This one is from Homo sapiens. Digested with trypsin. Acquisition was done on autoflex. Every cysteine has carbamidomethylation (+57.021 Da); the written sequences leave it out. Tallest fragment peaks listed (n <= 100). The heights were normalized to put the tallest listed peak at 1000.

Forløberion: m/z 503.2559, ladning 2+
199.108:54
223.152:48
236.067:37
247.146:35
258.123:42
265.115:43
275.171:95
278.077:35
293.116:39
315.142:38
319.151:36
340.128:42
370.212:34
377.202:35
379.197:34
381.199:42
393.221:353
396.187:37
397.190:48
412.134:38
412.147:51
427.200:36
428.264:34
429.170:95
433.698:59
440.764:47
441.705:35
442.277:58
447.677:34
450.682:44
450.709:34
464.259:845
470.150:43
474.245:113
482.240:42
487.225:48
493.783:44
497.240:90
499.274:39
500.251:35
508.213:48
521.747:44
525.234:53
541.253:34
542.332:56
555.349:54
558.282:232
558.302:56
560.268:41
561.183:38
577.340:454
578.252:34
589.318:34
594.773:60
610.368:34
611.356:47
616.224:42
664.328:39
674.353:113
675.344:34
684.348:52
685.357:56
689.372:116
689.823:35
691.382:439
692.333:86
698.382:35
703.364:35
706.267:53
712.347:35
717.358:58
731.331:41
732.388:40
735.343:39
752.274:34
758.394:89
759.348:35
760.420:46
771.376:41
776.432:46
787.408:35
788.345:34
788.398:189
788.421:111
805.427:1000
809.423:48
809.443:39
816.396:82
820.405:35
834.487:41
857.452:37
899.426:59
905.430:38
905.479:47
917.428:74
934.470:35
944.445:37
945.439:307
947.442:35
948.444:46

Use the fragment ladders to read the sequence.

The precursor ion (m/z 503.2559, charge 2+) has a neutral mass of 1004.497 Da.

We read the y series from the C-terminus, starting from water plus a proton (19.018):
y? 393.221: +374.203 = a gap, left open
y? 464.259: +71.038 = A
y? 577.340: +113.081 = L/I
y? 691.382: +114.042 = N
y? 805.427: +114.045 = N
y? 934.470: +129.043 = E
Step from the final y ion to the whole peptide (MH+): 71.03 = A

Partial sequence: AENNLA[gap 374.203]. I and L are not distinguished.

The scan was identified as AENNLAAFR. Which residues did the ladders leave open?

374.203 Da is AFR, whose residues add up to 374.207.
The whole peptide comes to 1004.504 Da, against 1004.497 measured.

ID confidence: 99%
Fragment assignments:
805.427: y7
464.259: y4
577.340: y5
691.382: y6
393.221: y3
788.398: y7-17
674.353: y6-17
429.170: b4
412.147: b4-17
934.470: y8